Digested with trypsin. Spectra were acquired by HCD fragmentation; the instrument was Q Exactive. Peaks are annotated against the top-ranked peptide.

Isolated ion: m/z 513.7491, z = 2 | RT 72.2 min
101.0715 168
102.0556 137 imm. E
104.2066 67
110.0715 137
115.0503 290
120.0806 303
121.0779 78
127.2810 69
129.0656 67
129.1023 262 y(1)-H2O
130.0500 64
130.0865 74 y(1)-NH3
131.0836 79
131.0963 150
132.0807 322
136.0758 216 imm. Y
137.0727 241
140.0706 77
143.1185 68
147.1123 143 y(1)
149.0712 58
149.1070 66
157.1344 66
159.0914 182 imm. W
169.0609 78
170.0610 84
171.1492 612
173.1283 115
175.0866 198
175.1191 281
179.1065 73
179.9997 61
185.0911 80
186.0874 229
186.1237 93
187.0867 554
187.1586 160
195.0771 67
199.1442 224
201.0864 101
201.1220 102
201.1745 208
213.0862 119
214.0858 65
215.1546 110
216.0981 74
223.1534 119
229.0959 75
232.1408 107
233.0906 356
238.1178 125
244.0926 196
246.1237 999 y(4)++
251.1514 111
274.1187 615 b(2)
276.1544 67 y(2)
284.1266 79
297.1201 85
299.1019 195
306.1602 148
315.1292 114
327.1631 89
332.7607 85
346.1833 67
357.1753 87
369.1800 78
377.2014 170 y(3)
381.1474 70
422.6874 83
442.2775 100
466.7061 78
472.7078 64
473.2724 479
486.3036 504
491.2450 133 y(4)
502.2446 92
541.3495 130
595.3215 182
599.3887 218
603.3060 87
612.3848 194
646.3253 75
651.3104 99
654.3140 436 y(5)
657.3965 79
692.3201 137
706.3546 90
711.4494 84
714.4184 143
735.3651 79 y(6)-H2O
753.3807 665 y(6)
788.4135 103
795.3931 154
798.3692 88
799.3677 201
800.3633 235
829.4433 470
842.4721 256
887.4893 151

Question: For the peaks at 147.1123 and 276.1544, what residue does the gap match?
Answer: The separation is 129.0421, consistent with glutamate (E) at residue mass 129.0426.

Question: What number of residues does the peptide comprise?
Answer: Residues: 8.

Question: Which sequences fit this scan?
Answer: SWVYNTEK (99%)

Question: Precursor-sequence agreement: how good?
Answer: Computed m/z 513.7482, giving +1.8 ppm error.

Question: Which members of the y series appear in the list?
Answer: y1, y2, y3, y4, y5 and y6.

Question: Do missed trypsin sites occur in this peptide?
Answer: No, none.